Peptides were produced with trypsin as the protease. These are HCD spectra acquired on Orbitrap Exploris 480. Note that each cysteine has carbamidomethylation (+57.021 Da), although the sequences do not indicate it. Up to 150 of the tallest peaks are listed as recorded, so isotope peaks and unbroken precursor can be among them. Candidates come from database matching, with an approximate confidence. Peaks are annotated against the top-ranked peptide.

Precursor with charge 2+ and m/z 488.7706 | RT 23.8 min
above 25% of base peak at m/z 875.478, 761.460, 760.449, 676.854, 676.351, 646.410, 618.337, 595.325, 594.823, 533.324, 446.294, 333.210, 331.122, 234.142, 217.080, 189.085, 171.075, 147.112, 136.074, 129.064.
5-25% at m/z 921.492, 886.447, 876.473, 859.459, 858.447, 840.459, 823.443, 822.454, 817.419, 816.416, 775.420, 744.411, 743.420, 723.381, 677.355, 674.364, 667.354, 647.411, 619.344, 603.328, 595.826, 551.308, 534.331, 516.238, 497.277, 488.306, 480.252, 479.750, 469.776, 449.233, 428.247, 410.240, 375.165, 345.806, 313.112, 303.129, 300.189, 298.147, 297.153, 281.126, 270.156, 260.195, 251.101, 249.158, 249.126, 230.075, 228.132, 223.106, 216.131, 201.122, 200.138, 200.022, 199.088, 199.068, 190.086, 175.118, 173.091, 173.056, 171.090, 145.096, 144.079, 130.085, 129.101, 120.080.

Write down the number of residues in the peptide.
The peptide is 9 residues long.

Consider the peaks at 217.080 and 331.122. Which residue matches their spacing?
Subtraction gives 114.042, which matches the residue mass of asparagine (N) (114.043).

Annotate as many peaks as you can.
147.112,y1 +K
234.142,y2 +S
333.210,y3 +V
446.294,y4 +L
533.324,y5 +S
646.410,y6 +L
760.449,y7 +N
875.478,y8 +D
217.080,b2 +TD
331.122,b3 +N
129.101,y1-H2O
130.085,y1-NH3
216.131,y2-H2O
743.420,y7-NH3
858.447,y8-NH3
199.068,b2-H2O
313.112,b3-H2O
189.085,a2
303.129,a3
200.138,int(NL-CO)
201.122,int(LS)
228.132,int(NL)
230.075,int(DN)
300.189,int(SLV)
428.247,int(NLSL)
190.086,a2 isotope
534.331,y5 isotope
647.411,y6 isotope
876.473,y8 isotope

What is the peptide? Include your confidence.
TDNLSLVSK - very high